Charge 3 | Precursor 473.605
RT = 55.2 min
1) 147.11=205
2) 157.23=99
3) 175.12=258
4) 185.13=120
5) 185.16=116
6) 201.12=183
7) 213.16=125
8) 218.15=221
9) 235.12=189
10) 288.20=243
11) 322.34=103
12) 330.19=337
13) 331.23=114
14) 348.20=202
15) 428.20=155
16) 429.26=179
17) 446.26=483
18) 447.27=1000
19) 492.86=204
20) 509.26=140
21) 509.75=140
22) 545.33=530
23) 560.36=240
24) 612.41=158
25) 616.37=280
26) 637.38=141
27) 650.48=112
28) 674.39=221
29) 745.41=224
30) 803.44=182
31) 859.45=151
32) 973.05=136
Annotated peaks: 447.27 is b4; 545.33 is y5; 446.26 is y4; 330.19 is b3-H2O; 616.37 is y6; 560.36 is b5; 745.41 is y7; 218.15 is y2; 674.39 is b6; 147.11 is y1; 348.20 is b3; 235.12 is b2; 201.12 is y2-NH3; 803.44 is b7; 429.26 is b4-H2O; 859.45 is y8; 213.16 is internal IV; 185.13 is internal LA; 185.16 is internal IV-CO; 331.23 is y3
Leading candidate: HPIVINEAVDLAK
Probability correct: 99%
Other candidates: none close
Mods: none; Formula: C64H107N17O19; Calculated monoisotopic mass: 1417.7929 Da; Intensity explained: 74%; Bonds covered: 11 of 12

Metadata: The sample was prepared from Arabidopsis thaliana. The digesting enzyme was trypsin.